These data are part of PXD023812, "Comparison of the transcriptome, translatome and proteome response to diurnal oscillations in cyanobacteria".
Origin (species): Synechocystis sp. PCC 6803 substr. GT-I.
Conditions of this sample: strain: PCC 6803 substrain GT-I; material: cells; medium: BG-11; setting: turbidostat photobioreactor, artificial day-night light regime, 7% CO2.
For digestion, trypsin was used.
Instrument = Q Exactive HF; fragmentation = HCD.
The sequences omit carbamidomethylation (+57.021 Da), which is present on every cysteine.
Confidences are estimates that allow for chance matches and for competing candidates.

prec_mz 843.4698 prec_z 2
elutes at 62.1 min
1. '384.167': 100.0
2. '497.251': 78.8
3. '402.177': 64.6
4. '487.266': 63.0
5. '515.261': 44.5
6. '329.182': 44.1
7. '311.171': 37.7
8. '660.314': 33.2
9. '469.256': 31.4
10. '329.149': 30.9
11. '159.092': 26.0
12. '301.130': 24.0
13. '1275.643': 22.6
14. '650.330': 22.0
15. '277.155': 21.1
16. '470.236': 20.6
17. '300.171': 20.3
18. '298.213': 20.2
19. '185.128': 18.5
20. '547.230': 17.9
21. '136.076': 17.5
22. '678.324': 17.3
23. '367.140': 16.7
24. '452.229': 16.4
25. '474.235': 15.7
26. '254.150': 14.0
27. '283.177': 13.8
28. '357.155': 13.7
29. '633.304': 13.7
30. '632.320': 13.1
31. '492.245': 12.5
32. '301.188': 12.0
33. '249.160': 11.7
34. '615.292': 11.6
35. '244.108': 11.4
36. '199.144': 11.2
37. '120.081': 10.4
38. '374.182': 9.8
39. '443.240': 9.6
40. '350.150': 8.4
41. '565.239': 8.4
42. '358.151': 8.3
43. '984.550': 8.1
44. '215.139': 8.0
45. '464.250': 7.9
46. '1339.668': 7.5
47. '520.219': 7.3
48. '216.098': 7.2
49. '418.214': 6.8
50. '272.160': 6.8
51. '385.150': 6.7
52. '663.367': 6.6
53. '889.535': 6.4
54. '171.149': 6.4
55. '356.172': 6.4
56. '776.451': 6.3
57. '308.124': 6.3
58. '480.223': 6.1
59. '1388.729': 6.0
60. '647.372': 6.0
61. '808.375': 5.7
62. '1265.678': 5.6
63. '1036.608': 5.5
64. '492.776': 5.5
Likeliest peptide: LALLGN[Deamidated]DLDLLQTTGK
Confidence: uncertain, 40%
Precursor neutral mass: 1684.925 Da
Interpreted peaks: 185.128 b(2); 298.213 b(3); 647.372 y(6); 1275.643 y(12); 1388.729 y(13)